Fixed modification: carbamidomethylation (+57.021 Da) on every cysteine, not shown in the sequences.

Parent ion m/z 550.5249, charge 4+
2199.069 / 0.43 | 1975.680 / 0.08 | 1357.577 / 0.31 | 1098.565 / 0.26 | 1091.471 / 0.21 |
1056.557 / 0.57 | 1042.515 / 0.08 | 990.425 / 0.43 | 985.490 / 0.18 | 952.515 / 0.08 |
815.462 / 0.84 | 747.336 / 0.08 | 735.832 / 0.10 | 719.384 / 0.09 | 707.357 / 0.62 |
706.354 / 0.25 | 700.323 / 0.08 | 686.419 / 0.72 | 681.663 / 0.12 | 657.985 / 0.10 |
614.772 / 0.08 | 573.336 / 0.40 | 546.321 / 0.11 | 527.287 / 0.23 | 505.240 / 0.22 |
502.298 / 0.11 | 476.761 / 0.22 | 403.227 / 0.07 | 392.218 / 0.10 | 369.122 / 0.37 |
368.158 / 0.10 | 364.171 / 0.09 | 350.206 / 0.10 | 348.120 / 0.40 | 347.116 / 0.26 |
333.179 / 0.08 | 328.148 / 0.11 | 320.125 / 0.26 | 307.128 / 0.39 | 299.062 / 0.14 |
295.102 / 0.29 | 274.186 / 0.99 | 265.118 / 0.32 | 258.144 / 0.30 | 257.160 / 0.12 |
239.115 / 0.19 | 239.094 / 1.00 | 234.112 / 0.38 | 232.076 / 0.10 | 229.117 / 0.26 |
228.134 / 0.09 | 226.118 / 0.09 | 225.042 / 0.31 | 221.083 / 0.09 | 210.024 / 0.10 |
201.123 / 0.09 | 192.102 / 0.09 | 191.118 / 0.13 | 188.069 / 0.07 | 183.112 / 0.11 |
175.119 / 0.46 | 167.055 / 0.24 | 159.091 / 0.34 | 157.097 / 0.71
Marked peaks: 175.119 y1 +R | 274.186 y2 +V | 403.227 y3 +E | 502.298 y4 +V | 573.336 y5 +A | 686.419 y6 +L | 815.462 y7 +E | 952.515 y8 +H | 476.761 y8 2+ | 527.287 y9 2+ +T | 657.985 y16 3+ | 681.663 y17 3+ +A | 157.097 b2 +GV | 228.134 b3 +A | 257.160 y2-NH3 | 2199.069 precursor | 368.158 THE internal
Assignment: GVAFDREQQDTHELAVEVR
Probability correct: 99%
Modified residues: none | Formula: C93H147N29O33 | Calculated monoisotopic mass: 2198.0716 Da | Backbone bonds with an ion: 11 of 18 | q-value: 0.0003 | Residues whose order the peaks leave open: G1-V2, F4-D10

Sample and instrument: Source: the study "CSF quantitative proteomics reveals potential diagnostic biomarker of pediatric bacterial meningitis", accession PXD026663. The biological source of the sample is Homo sapiens. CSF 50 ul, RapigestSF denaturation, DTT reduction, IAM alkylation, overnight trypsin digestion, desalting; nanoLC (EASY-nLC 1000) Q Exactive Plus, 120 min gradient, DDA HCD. Conditions of this sample: material: cerebrospinal fluid. Digest: trypsin. Fragments with a clear isotope pattern were recalculated as singly charged ions.